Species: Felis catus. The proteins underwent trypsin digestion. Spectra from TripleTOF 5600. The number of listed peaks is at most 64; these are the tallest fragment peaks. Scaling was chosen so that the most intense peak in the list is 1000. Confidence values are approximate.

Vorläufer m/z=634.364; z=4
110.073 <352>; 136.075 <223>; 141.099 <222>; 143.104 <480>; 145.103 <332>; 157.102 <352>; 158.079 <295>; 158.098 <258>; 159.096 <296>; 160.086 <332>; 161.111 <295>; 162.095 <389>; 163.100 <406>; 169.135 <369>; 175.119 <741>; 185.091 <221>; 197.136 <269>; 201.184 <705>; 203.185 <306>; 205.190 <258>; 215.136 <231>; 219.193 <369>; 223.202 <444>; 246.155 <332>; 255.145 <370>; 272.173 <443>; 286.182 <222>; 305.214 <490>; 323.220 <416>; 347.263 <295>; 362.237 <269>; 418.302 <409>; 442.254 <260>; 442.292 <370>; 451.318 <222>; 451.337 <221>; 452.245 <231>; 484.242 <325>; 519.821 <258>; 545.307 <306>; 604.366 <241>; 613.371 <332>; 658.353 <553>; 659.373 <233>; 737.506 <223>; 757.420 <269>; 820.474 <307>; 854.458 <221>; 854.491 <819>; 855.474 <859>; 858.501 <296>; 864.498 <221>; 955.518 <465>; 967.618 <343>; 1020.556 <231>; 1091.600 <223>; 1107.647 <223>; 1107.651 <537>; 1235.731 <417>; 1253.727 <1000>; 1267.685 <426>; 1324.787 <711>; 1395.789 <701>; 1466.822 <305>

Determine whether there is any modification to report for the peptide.
Yes, namely an iTRAQ 8-plex tag on the N-terminus and an iTRAQ 8-plex tag on K1.

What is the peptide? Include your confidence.
[+304.2054]-K[+304.2054]TEASQAAALTPVSEAVPR
Est. probability: 0.99

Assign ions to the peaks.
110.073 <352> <unassigned>; 136.075 <223> <unassigned>; 141.099 <222> <unassigned>; 143.104 <480> <unassigned>; 145.103 <332> <unassigned>; 157.102 <352> <unassigned>; 158.079 <295> <unassigned>; 158.098 <258> <unassigned>; 159.096 <296> <unassigned>; 160.086 <332> <unassigned>; 161.111 <295> <unassigned>; 162.095 <389> <unassigned>; 163.100 <406> <unassigned>; 169.135 <369> <unassigned>; 175.119 <741> <y1>; 185.091 <221> <unassigned>; 197.136 <269> <unassigned>; 201.184 <705> <unassigned>; 203.185 <306> <unassigned>; 205.190 <258> <unassigned>; 215.136 <231> <unassigned>; 219.193 <369> <unassigned>; 223.202 <444> <unassigned>; 246.155 <332> <unassigned>; 255.145 <370> <y2-NH3>; 272.173 <443> <y2>; 286.182 <222> <unassigned>; 305.214 <490> <intact tag>; 323.220 <416> <unassigned>; 347.263 <295> <unassigned>; 362.237 <269> <unassigned>; 418.302 <409> <unassigned>; 442.254 <260> <unassigned>; 442.292 <370> <unassigned>; 451.318 <222> <unassigned>; 451.337 <221> <unassigned>; 452.245 <231> <unassigned>; 484.242 <325> <int PVSEA>; 519.821 <258> <b4++>; 545.307 <306> <unassigned>; 604.366 <241> <unassigned>; 613.371 <332> <unassigned>; 658.353 <553> <y6>; 659.373 <233> <unassigned>; 737.506 <223> <b1>; 757.420 <269> <y7>; 820.474 <307> <unassigned>; 854.458 <221> <y8>; 854.491 <819> <unassigned>; 855.474 <859> <unassigned>; 858.501 <296> <unassigned>; 864.498 <221> <unassigned>; 955.518 <465> <y9>; 967.618 <343> <b3>; 1020.556 <231> <unassigned>; 1091.600 <223> <unassigned>; 1107.647 <223> <unassigned>; 1107.651 <537> <b5-H2O>; 1235.731 <417> <b6-H2O>; 1253.727 <1000> <b6>; 1267.685 <426> <unassigned>; 1324.787 <711> <b7>; 1395.789 <701> <b8>; 1466.822 <305> <b9>

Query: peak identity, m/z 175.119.
Peak m/z 175.119 -> y1: the last residue (R), charge 1+.

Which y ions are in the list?
y1, y2, y6, y7, y8 and y9.

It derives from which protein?
Calpastatin (CAST, A0ABI7WUM1), residues 476 to 494.

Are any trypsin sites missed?
Number missed: 1, directly after K1.